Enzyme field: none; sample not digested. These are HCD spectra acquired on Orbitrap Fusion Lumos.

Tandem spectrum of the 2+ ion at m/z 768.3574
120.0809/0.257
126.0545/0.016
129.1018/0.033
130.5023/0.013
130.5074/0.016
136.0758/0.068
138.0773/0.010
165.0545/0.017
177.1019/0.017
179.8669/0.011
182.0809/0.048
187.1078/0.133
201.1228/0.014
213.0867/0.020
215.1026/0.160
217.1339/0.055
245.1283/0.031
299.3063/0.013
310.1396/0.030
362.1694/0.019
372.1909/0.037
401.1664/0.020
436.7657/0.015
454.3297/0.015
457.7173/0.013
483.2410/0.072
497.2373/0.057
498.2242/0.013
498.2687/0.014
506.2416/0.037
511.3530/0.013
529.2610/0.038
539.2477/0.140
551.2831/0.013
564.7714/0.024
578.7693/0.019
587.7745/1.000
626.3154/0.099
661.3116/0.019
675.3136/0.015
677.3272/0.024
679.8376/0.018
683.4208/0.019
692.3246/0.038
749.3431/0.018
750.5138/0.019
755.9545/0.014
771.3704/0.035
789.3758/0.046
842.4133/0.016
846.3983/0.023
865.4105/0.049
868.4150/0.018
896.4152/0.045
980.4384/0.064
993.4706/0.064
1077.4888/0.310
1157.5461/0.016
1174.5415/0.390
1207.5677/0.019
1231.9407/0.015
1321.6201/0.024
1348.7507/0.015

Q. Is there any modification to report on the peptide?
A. No, there is none to report.

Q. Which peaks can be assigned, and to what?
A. y1 182.0809 | y5 677.3272 | y7 865.4105 | y8 980.4384 | y9 1077.4888 | y9(2+) 539.2477 | y10 1174.5415 | y10(2+) 587.7745 | y11 1321.6201 | y11(2+) 661.3116 | b2 215.1026 | b3 362.1694 | b11 1207.5677 | y10-H2O(2+) 578.7693 | a2 187.1078 | internal PD 213.0867 | internal FP-CO 217.1339 | internal FP 245.1283 | internal PPD 310.1396 | internal PDST 401.1664 | internal PDSTK 529.2610 | internal PPDSTK 626.3154 | internal PDSTKY 692.3246 | immonium F 120.0809 | immonium Y 136.0758

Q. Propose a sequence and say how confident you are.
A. DVFPPDSTKYGFY
Confidence: almost certain, 99%

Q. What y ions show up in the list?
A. y1, y5, y7, y8, y9, y10 and y11.